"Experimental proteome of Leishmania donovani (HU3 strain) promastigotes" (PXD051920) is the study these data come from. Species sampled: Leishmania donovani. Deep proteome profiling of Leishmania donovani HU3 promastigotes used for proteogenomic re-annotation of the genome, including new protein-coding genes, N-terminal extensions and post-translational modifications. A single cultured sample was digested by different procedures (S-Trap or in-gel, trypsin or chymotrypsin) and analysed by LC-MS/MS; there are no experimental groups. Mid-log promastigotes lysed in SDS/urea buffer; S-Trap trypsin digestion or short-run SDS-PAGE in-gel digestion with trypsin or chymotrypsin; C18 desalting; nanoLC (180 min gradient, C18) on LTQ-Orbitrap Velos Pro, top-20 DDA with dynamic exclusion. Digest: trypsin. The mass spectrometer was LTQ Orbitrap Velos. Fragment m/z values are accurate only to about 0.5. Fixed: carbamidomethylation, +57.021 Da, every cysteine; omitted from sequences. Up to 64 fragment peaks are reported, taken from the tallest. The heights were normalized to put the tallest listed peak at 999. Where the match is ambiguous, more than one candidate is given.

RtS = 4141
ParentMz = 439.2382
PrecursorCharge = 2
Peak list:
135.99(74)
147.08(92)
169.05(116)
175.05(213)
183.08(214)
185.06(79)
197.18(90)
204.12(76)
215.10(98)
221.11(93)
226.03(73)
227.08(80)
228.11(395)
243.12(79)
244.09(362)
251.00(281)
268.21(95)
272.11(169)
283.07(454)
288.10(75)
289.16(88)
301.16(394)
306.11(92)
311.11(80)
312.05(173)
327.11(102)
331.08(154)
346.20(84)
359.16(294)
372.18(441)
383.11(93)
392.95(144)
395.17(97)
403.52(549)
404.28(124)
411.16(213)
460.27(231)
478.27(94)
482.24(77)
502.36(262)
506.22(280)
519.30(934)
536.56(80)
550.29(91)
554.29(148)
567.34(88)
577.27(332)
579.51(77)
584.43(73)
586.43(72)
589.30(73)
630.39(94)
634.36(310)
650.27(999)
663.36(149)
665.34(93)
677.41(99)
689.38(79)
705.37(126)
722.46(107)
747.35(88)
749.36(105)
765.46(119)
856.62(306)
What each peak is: y1 147.08, y2 204.12, y3 301.16, y4 372.18, y5 519.30, y6 650.27, y7 749.36, y8(2+) 403.52, b3 228.11, b4 359.16, b5 506.22, b6 577.27, y3-H2O 283.07, a5 478.27
Best candidate: AGVMFAPGK [near certain]
Molecular formula: C40H64N10O10S; Monoisotopic mass: 876.4528 Da; Precursor error: +10.3 ppm; Share of listed intensity explained: 46%; Cleavages seen: 8 of 8; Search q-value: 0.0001; Measured neutral mass: 876.462 Da; Order not shown by the fragments: none